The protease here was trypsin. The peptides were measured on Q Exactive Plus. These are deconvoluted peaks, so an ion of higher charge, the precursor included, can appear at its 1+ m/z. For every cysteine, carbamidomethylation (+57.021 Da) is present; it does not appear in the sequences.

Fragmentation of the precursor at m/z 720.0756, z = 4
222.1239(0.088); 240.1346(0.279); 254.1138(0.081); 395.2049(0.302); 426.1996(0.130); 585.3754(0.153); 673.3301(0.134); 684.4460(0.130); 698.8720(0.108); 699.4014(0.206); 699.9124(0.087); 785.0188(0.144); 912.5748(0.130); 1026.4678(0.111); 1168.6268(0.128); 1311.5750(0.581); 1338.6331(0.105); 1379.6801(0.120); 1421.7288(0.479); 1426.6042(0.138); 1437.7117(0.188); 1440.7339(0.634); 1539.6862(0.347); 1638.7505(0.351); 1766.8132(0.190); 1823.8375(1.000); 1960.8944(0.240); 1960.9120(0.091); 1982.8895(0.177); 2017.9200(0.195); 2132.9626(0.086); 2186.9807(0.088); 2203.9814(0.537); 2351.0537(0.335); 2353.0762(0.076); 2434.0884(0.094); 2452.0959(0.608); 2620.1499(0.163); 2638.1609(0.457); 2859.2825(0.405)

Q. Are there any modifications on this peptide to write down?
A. Yes, this peptide carries cyclisation to pyroglutamate on the N-terminus.

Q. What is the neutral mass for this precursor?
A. 2876.273 Da. Working: subtract the proton mass 1.00728 from the m/z, then multiply by 4.

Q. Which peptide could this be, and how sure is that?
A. [Gln->pyro-Glu]-QKGETFADGHGQVLDTNRDWEDGYR
Probability: 99%

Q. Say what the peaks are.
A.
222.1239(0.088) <b2-H2O>; 240.1346(0.279) <b2>; 254.1138(0.081) <n/a>; 395.2049(0.302) <y3>; 426.1996(0.130) <b4>; 585.3754(0.153) <n/a>; 673.3301(0.134) <n/a>; 684.4460(0.130) <n/a>; 698.8720(0.108) <n/a>; 699.4014(0.206) <n/a>; 699.9124(0.087) <n/a>; 785.0188(0.144) <n/a>; 912.5748(0.130) <n/a>; 1026.4678(0.111) <n/a>; 1168.6268(0.128) <n/a>; 1311.5750(0.581) <y10>; 1338.6331(0.105) <n/a>; 1379.6801(0.120) <n/a>; 1421.7288(0.479) <n/a>; 1426.6042(0.138) <y11>; 1437.7117(0.188) <n/a>; 1440.7339(0.634) <n/a>; 1539.6862(0.347) <y12>; 1638.7505(0.351) <y13>; 1766.8132(0.190) <y14>; 1823.8375(1.000) <y15>; 1960.8944(0.240) <y16>; 1960.9120(0.091) <n/a>; 1982.8895(0.177) <n/a>; 2017.9200(0.195) <y17>; 2132.9626(0.086) <n/a>; 2186.9807(0.088) <n/a>; 2203.9814(0.537) <y19>; 2351.0537(0.335) <y20>; 2353.0762(0.076) <n/a>; 2434.0884(0.094) <y21-H2O>; 2452.0959(0.608) <y21>; 2620.1499(0.163) <y23-H2O>; 2638.1609(0.457) <y23>; 2859.2825(0.405) <n/a>

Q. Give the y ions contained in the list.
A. y3, y10, y11, y12, y13, y14, y15, y16, y17, y19, y20, y21 and y23.

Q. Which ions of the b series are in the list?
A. b2 and b4.

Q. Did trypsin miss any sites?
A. Missed after K2 and R18; count 2.